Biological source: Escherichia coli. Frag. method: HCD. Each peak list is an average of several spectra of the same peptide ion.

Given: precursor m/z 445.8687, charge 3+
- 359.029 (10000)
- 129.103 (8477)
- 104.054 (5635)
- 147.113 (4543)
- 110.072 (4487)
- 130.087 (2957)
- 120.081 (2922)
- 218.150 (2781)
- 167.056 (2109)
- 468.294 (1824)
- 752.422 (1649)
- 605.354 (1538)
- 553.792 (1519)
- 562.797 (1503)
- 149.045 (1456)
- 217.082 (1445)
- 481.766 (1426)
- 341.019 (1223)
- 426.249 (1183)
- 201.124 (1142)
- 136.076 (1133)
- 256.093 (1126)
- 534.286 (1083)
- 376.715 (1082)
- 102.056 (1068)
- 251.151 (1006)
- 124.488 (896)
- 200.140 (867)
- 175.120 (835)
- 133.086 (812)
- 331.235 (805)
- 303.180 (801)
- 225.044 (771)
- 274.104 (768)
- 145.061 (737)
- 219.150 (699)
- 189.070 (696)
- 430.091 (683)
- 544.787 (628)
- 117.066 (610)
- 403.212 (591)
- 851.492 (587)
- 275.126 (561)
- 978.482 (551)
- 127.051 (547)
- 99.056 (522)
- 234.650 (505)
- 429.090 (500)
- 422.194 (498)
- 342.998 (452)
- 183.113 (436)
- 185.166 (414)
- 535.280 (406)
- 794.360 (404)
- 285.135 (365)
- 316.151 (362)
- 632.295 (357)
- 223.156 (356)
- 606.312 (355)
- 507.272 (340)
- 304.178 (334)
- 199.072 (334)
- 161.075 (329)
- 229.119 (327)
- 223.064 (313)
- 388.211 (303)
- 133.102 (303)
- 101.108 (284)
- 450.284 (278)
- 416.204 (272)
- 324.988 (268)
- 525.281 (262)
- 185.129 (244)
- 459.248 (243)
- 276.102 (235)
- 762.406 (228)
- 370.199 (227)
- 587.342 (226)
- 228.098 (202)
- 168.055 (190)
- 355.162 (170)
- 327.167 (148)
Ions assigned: imm. K (101.108) | imm. E (102.056) | imm. M (104.054) | imm. H (110.072) | imm. F (120.081) | y1-H2O (129.103) | y1-NH3 (130.087) | y1 (147.113) | a2 (161.075) | internal LA (185.129) | b2 (189.070) | y2-H2O (200.140) | y2-NH3 (201.124) | y2 (218.150) | y2 isotope (219.150) | internal HL-CO (223.156) | internal EV (229.119) | y4^2+ (234.650) | internal HL (251.151) | internal HH (275.126) | internal FH (285.135) | y5^2+ (303.180) | y3 (331.235) | y6^2+ (376.715) | internal HHL (388.211) | internal FHH (422.194) | y7^2+ (426.249) | y4-H2O (450.284) | internal HHLA (459.248) | y4 (468.294) | y8-H2O^2+ (481.766) | y9-H3PO4^2+ (525.281) | internal FHHL (535.280) | y10-H3PO4^2+ (553.792) | y5 (605.354) | y6 (752.422) | y7 (851.492)
Match: MGS(ph)EVFHHLAK (confidence 0.99)
Elemental formula: C56H87N16O18PS
Backbone bonds with an ion: 8 of 10
Residues whose order the peaks leave open: M1-G2, S3-E4